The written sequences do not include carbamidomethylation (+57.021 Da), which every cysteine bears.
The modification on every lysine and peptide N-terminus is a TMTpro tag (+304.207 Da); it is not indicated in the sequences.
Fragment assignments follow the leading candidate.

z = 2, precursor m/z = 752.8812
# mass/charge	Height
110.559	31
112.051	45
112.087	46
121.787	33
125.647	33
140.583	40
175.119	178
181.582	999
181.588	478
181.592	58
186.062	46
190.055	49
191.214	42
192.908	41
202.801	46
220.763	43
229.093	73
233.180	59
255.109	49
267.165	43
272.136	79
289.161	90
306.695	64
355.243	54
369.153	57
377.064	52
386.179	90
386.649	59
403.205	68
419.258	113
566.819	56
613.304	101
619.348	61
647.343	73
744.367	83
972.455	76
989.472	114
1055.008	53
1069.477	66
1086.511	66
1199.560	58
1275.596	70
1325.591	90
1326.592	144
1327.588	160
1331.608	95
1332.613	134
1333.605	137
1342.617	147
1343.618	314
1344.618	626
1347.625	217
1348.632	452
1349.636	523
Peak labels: 112.087 immonium R-NH3, 175.119 y(1), 272.136 y(2)-NH3, 289.161 y(2), 386.179 y(3)-NH3, 403.205 y(3), 419.258 b(1), 619.348 a(3), 647.343 b(3), 744.367 y(6), 972.455 y(8), 1069.477 y(9)-NH3, 1086.511 y(9), 1199.560 b(8)-NH3
Potential peptides:
* NNNNINNNNR: high, 99%
PTMs: only the fixed ones; Elemental formula: C52[13C]7H98N22[15N]2O22; Calculated mass: 1503.7463 Da; Bonds covered: 7 of 9; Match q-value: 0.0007; Protein's organism: Plasmodium falciparum; Observed mass: 1503.748 Da; Residues whose order the peaks leave open: I5-N7

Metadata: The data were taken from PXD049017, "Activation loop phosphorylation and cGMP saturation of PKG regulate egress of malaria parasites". The sample material stems from Plasmodium falciparum 3D7. Sample details: strain: 3D7; material: schizonts; treatment: compound 2 for 2 h then washout for 15 min; extract: phosphopeptides (SMOAC TiO2 and Fe-NTA), high pH reversed-phase fraction; tmt mix: PKG-GFP control, pkg T695A and pkg T695E lines (rapamycin treated), 3 biological x 2 technical replicates; fraction: 4. Enzymatic digestion was performed using trypsin. Instrument and fragmentation method: Orbitrap Eclipse, HCD.